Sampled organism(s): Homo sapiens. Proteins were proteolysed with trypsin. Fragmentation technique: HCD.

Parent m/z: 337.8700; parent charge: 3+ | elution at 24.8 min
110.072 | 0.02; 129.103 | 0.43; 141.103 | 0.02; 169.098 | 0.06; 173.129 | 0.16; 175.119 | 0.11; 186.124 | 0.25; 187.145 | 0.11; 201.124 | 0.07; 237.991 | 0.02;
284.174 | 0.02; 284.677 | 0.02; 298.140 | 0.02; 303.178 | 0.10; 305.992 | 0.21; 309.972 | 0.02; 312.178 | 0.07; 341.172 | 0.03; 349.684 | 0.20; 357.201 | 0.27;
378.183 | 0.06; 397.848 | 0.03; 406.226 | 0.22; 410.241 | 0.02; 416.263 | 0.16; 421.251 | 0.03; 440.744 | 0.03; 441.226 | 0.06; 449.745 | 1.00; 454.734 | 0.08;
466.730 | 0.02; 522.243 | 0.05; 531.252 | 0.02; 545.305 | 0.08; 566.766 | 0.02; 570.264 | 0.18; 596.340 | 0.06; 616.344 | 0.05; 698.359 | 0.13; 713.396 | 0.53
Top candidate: LGKPAELQR
How sure: 99%
PTMs: none | Chemical formula: C44H78N14O13 | Calculated monoisotopic mass: 1010.5873 Da | Explained intensity: 29% | Cleavages seen: 7 of 8 | Protein match: E3 ubiquitin-protein ligase MIB2 (MIB2, Q96AX9) | Taxon: Homo sapiens | Neutral mass: 1010.588 Da | Order not fixed by the main ion series: L1-G2
Matched peaks:
* 141.103 = b3-H2O(2+)
* 175.119 = y1
* 298.140 = int(PAE)
* 303.178 = y2
* 357.201 = y6(2+)
* 410.241 = b8-H2O(2+)
* 416.263 = y3
* 421.251 = y7(2+)
* 545.305 = y4
* 596.340 = b6
* 616.344 = y5
* 713.396 = y6